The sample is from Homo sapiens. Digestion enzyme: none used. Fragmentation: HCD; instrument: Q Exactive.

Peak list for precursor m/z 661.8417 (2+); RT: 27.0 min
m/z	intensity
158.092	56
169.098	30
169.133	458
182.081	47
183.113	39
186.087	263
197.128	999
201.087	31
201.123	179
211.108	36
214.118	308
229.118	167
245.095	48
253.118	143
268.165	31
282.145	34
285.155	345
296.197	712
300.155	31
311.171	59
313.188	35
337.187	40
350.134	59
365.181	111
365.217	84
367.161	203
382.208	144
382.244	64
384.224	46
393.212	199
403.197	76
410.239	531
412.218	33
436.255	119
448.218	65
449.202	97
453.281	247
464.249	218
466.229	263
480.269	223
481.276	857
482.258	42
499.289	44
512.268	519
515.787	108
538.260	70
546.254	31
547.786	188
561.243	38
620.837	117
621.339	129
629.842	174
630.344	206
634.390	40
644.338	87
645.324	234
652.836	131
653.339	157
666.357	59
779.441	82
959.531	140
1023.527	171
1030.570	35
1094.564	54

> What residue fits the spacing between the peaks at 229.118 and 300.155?
The gap equals 71.037 and corresponds to alanine (A), which has a residue mass of 71.037.

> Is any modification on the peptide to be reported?
Yes. The peptide carries the following: oxidation on M5.

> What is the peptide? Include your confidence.
EVAPM[Oxidation]LKAREY (confident)

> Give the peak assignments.
y(1) 182.081 | y(4) 538.260 | y(5) 666.357 | y(6) 779.441 | y(8) 1023.527 | y(8)²⁺ 512.268 | y(9) 1094.564 | y(9)²⁺ 547.786 | b(2) 229.118 | b(3) 300.155 | b(7)²⁺ 393.212 | y(8)-CH4SO 959.531 | y(8)-CH4SO²⁺ 480.269 | y(9)-CH4SO 1030.570 | y(9)-CH4SO²⁺ 515.787 | b(2)-H2O 211.108 | b(3)-H2O 282.145 | a(2) 201.123 | prec-CH4SO²⁺ 629.842 | prec-H2O²⁺ 652.836 | internal VAP 268.165 | prec-CH4SO²⁺+i 630.344 | prec-H2O²⁺+i 653.339

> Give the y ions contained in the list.
y1, y4, y5, y6, y8 and y9.